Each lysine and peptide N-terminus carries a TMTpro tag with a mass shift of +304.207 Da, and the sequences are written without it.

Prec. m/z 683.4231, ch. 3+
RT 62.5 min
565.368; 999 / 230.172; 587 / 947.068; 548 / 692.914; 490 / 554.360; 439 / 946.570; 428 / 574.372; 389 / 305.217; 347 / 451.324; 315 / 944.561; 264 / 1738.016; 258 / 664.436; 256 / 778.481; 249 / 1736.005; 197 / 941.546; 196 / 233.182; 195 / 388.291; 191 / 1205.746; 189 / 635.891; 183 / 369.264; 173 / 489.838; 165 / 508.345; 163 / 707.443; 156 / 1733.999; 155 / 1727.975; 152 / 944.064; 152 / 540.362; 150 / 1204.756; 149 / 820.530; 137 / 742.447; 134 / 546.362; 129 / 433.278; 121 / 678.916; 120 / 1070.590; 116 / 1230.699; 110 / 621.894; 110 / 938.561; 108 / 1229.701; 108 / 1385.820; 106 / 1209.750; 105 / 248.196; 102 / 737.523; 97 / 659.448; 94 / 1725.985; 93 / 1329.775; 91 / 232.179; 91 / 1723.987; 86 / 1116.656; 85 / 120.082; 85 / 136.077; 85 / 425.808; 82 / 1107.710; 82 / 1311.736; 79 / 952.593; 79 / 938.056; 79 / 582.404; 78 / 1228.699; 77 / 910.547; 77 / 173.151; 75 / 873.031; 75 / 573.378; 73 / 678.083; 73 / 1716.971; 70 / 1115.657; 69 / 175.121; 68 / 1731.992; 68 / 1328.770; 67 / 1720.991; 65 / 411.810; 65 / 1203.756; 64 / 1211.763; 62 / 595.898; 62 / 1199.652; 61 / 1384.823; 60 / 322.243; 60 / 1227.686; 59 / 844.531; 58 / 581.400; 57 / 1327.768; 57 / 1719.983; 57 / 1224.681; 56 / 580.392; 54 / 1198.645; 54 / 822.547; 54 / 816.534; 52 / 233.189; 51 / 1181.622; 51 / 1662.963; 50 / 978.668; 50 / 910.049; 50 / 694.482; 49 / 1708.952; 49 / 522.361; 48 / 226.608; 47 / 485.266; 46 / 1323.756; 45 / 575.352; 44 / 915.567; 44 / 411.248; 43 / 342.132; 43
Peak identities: 451.32 y1, 508.35 y2, 565.37 y3, 664.44 y4, 778.48 y5, 941.55 y6, 1070.59 y7, 1198.65 y8, 1311.74 y9, 737.52 b1, 369.26 b1++, 425.81 b2++, 978.67 b3, 489.84 b3++, 1107.71 b4, 554.36 b4++, 635.89 b5++, 1384.82 b6, 692.91 b6++, 742.45 b7++, 1181.62 y8-NH3, 136.08 immonium Y, 305.22 whole tag, 1199.65 y8 iso1
Candidates, best first: {"KLQEYNVGGK": 0.99}
Modifications: only the fixed ones | Error: +11.1 ppm | Bond coverage: 9 of 9 | Source protein: Large proline-rich protein BAG6 (Bag6, Q9Z1R2) | Species: Mus musculus | Neutral mass: 2047.247 Da | Order not shown by the fragments: none

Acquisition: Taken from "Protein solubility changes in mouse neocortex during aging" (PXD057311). The sample was taken from Mus musculus. Proteins were proteolysed with trypsin. Acquisition details: instrument Orbitrap Exploris 480, fragmentation HCD.